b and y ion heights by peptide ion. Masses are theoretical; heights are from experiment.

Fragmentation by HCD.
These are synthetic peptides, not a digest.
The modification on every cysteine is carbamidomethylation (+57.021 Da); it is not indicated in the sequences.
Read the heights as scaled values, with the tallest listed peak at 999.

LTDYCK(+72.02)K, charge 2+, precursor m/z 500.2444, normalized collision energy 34
  147.113(274) y1+
  215.139(527) b2+
  330.166(94) b3+
  347.229(999) y2+

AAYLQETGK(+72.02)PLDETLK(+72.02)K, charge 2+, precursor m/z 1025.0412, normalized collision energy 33
  143.081(21) b2+
  147.113(44) y1+
  306.145(550) b3+
  347.229(257) y2+
  419.229(116) b4+
  460.313(82) y3+
  508.287(9) y8++
  547.287(34) b5+
  561.361(128) y4+
  676.330(46) b6+
  687.380(13) y11++
  690.403(150) y5+
  777.378(19) b7+
  795.388(10) b14++
  805.430(120) y6+
  834.399(12) b8+
  918.514(31) y7+
  1015.567(999) y8+
  1034.515(26) b9+
  1215.683(74) y9+
  1272.705(207) y10+
  1373.752(214) y11+
  1502.795(128) y12+
  1630.853(53) y13+
  1743.938(14) y14+

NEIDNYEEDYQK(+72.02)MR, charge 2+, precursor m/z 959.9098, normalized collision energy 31
  175.119(398) y1+
  244.093(999) b2+
  306.159(93) y2+
  357.177(272) b3+
  472.204(116) b4+
  506.276(114) y3+
  521.237(52) y7++
  586.247(65) b5+
  634.334(147) y4+
  749.310(9) b6+
  797.397(384) y5+
  912.424(227) y6+
  1041.467(320) y7+
  1170.510(410) y8+
  1333.573(120) y9+
  1447.616(125) y10+
  1562.643(249) y11+
  1675.727(35) y12+

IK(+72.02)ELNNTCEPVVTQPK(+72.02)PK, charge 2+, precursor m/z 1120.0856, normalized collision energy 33
  147.113(37) y1+
  244.166(320) y2+
  314.207(793) b2+
  443.250(940) b3+
  444.282(82) y3+
  541.334(999) y4+
  556.334(114) b4+
  669.393(113) y5+
  670.377(36) b5+
  770.441(430) y6+
  869.509(327) y7+
  968.578(65) y8+
  1065.630(810) y9+
  1194.673(237) y10+

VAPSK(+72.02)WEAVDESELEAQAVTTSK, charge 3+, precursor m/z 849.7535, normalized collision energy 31
  147.113(163) y1+
  171.113(346) b2+
  234.145(406) y2+
  268.166(67) b3+
  335.193(481) y3+
  355.198(58) b4+
  403.224(28) y8++
  435.721(32) b7++
  436.240(988) y4+
  471.240(129) b8++
  520.774(112) b9++
  524.288(63) y10++
  535.309(463) y5+
  555.314(308) b5+
  606.346(632) y6+
  632.325(13) y12++
  642.809(11) b11++
  734.404(349) y7+
  741.393(290) b6+
  754.360(39) y14++
  805.441(999) y8+
  807.388(32) b14++
  839.413(7) y16++
  870.436(415) b7+
  871.910(59) b15++
  934.484(810) y9+
  941.473(451) b8+
  1006.976(17) b18++
  1040.541(311) b9+
  1047.568(279) y10+
  1056.510(8) b19++
  1140.547(34) y20++
  1155.568(122) b10+
  1157.558(12) b21++
  1176.611(97) y11+
  1189.074(5) y21++
  1263.643(173) y12+
  1284.611(139) b11+
  1371.643(23) b12+
  1392.685(35) y13+
  1500.685(27) b13+
  1507.712(56) y14+
  1606.781(4) y15+
  1813.849(4) b16+

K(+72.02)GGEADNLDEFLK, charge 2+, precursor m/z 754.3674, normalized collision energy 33
  147.113(326) y1+
  258.145(545) b2+
  260.197(289) y2+
  315.166(750) b3+
  407.265(304) y3+
  429.204(14) b8++
  444.209(301) b4+
  515.246(98) b5+
  536.308(369) y4+
  630.273(92) b6+
  651.335(389) y5+
  744.316(82) b7+
  764.419(218) y6+
  857.400(53) b8+
  878.462(403) y7+
  972.427(83) b9+
  993.489(519) y8+
  1064.526(796) y9+
  1101.469(81) b10+
  1193.568(172) y10+
  1248.538(32) b11+
  1250.590(694) y11+
  1307.611(999) y12+